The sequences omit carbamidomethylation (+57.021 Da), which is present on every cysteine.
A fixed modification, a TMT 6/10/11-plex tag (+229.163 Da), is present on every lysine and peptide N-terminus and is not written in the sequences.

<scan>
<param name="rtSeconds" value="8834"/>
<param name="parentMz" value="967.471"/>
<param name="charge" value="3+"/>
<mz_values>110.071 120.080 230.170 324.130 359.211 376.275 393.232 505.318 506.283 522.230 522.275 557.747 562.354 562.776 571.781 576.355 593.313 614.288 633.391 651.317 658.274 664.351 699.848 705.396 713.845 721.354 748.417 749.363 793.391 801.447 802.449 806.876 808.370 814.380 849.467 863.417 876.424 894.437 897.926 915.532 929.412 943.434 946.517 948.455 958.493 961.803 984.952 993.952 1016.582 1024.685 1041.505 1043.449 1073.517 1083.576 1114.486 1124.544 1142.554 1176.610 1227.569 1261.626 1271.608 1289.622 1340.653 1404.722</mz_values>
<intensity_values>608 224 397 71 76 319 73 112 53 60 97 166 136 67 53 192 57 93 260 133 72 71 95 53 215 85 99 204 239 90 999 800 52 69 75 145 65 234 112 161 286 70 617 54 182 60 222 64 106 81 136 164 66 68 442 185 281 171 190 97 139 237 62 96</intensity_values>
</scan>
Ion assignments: y1 +K at 376.275 | y2 +W at 562.354 | y3 +A at 633.391 | y4 +D at 748.417 | y5 +T at 849.467 | y6 +P at 946.517 | y7 +H at 1083.576 | b1 +Y at 393.232 | b2 +E at 522.275 | b3 +E at 651.317 | b4 +Y at 814.380 | b5 +D at 929.412 | b6 +N at 1043.449 | b7 +A at 1114.486 | b8 +I at 1227.569 | b9 +I at 1340.653 | y10-H2O++ at 721.354 | H immonium at 110.071 | whole tag at 230.170
Top candidate: YEEYDNAIITMMNHPTDAWK, probability 99%
Mods: only the fixed ones; Molecular formula: C124[13C]8H196N28[15N]2O39S2; Bond coverage: 16 of 19; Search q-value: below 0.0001; Protein: Clathrin heavy chain (CLTC, A0ABI7Z5T9); Location: 1368-1387; Taxon: Felis catus; Neutral mass: 2899.391 Da; Order not fixed by the main ion series: T10-N13
Probable second peptide in the scan: EFSAETFTFHADLCTLPEAEK, 3+, precursor 967.82. Ions: y2 at 505.318 | b2 at 506.283 | y3 at 576.355 | b3 at 593.313 | b4 at 664.351 | y4 at 705.396 | b5 at 793.391 | y5 at 802.449 | b6 at 894.437 | y6 at 915.532 | y7 at 1016.582 | b7 at 1041.505 | b8 at 1142.554 | y8 at 1176.610 | b9 at 1289.622 | y10 at 1404.722

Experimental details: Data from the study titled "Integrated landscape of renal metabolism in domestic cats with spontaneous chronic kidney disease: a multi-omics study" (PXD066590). Sample organism: Felis catus. Sample conditions: material: kidney cortex. Protease for the digest: trypsin. Acquisition was done on Orbitrap Fusion Lumos.